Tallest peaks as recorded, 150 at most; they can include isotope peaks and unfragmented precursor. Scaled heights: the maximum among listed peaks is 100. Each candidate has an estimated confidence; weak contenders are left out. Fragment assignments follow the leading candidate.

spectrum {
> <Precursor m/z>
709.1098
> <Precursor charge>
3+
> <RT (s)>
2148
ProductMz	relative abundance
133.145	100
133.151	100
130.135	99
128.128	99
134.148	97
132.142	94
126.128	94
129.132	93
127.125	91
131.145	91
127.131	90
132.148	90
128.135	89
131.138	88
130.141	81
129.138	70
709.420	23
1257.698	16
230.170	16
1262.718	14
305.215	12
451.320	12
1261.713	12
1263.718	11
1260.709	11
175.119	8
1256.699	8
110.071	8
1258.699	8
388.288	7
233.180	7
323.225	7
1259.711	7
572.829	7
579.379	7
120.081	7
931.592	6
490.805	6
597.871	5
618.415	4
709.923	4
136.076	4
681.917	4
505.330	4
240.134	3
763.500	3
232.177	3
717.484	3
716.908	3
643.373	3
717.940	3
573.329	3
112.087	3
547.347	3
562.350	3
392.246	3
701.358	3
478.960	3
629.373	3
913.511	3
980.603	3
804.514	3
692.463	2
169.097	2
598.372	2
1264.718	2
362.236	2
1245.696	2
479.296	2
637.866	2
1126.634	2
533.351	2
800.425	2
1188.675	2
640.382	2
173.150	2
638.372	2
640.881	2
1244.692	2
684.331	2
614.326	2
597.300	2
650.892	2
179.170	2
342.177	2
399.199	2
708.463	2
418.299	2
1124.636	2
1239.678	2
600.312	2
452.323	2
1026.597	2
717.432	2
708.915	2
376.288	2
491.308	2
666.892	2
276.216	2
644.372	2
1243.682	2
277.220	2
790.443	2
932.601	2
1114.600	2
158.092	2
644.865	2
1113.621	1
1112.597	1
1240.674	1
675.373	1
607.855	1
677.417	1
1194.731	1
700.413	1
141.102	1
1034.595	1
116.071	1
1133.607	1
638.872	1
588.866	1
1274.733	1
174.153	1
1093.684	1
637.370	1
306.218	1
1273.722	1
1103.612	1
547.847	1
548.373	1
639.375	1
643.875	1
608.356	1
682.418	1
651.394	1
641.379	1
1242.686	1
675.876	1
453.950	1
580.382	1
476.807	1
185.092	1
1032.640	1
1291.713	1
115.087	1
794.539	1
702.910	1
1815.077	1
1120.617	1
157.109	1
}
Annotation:
  126.128 reporter ion
  127.125 reporter ion
  127.131 reporter ion
  128.128 reporter ion
  128.135 reporter ion
  129.132 reporter ion
  129.138 reporter ion
  130.135 reporter ion
  130.141 reporter ion
  131.138 reporter ion
  131.145 reporter ion
  132.142 reporter ion
  132.148 reporter ion
  133.145 reporter ion
  133.151 reporter ion
  134.148 reporter ion
  305.215 tag ion
  306.218 tag ion 13C
  362.236 b1
  451.320 y1
  452.323 y1 13C
  490.805 b4^2
  491.308 b4^2 13C
  547.347 b5^2
  547.847 b5^2 13C
  562.350 y2-17
  579.379 y2
  580.382 y2 13C
  588.866 b6-18^2
  597.871 b6^2
  598.372 b6^2 13C
  629.373 y9-17^2
  681.917 b8^2
  682.418 b8^2 13C
  692.463 y3
  717.432 b9^2
  717.940 b9^2 13C
  763.500 y4
  794.539 b2
  931.592 y6
  932.601 y6 13C
  980.603 b4
  1032.640 y7
  1093.684 b5
  1194.731 b6
Proposed peptide: (tmtpro)-GK(tmtpro)GEITPAAIQK(tmtpro)
Reliability: 0.99
Mods: a TMTpro tag on the N-terminus, a TMTpro tag on K2 and a TMTpro tag on K12
Molecular formula: C77[13C]21H168N18[15N]6O26
Intensity explained: 82%
Bond coverage: 9 of 11
Protein: Protein SSXT (SS18, Q15532)
Protein's organism: Homo sapiens
Order not fixed by the main ion series: G3-E4, P7-A8

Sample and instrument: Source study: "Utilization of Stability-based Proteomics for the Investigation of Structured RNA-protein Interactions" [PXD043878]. Organism: Homo sapiens. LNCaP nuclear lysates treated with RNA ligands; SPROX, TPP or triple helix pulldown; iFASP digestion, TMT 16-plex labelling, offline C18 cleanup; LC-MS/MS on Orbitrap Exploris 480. Recorded for this sample: strain: LNCaP; material: nuclear lysate. Proteolytic enzyme: trypsin. MS2 spectra: HCD, acquired on Orbitrap Exploris 480.